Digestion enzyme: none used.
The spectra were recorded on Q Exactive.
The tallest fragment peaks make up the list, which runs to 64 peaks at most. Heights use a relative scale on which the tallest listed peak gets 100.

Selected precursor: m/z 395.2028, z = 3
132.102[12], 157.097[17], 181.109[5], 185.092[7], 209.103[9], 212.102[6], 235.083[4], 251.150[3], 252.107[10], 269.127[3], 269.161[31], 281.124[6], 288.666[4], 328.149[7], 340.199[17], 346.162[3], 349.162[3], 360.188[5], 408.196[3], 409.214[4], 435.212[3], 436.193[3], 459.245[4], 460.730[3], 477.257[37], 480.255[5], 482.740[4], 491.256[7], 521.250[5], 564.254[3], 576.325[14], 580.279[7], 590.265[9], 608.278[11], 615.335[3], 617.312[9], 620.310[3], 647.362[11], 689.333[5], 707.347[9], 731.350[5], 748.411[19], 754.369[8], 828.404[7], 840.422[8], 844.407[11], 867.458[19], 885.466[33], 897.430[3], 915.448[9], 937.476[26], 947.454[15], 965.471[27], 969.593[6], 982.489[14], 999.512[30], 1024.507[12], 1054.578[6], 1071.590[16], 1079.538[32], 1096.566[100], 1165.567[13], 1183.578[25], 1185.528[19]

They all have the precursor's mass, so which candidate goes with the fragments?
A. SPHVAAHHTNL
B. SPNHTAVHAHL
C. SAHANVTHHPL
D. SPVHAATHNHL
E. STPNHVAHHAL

Answer: B, SPNHTAVHAHL. b and y ions matched: 4 for A, 18 for B, 4 for C, 6 for D and 8 for E.

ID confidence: 99%
Interpreted peaks: y1 at 132.102, a2 at 157.097, int. HA-CO at 181.109, b2 at 185.092, int. HA at 209.103, int. PN at 212.102, y2-H2O at 251.150, int. NH at 252.107, b5++ at 269.127, y2 at 269.161, b3-H2O at 281.124, y5++ at 288.666, y3 at 340.199, int. HAH at 346.162, int. PNH at 349.162, a4 at 408.196, b4 at 436.193, y4-H2O at 459.245, y4 at 477.257, y9-H2O++ at 491.256, int. PNHTA at 521.250, y5 at 576.325, b6-H2O at 590.265, b6 at 608.278, int. PNHTAV at 620.310, y6 at 647.362, b7-H2O at 689.333, b7 at 707.347, y7 at 748.411, b8 at 844.407, y8-H2O at 867.458, y8 at 885.466, b9-H2O at 897.430, b9 at 915.448, y9-NH3 at 982.489, y9 at 999.512, y10-NH3 at 1079.538, y10 at 1096.566